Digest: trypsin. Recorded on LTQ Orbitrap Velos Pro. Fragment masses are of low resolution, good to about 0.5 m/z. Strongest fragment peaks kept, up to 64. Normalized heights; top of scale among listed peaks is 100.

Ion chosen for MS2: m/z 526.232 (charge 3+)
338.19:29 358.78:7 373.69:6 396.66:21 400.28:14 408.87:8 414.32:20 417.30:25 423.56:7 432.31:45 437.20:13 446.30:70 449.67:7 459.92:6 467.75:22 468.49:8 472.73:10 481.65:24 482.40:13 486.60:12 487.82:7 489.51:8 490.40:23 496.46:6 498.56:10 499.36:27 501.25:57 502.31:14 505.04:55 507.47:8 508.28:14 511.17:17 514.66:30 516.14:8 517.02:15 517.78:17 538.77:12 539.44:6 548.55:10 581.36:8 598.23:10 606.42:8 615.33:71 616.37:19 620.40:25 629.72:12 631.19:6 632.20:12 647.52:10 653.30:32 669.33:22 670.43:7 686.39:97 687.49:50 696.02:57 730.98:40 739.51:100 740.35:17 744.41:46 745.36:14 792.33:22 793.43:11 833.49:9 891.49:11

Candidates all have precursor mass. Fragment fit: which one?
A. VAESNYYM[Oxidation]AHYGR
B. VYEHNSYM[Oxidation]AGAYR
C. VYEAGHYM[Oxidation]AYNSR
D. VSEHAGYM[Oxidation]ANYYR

(D)

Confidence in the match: 99%
Annotation: y2 338.19, y6++ 417.30, b8++ 446.30, b9++ 481.65, y3 501.25, y3 isotope 502.31, b10++ 538.77, b6 581.36, y4 615.33, y4 isotope 616.37, b11++ 620.40, y10++ 631.19, y5-NH3 669.33, y5-NH3 isotope 670.43, y5 686.39, y5 isotope 687.49, y11++ 696.02, y12++ 739.51, b7 744.41, b7 isotope 745.36, y6 833.49, b8 891.49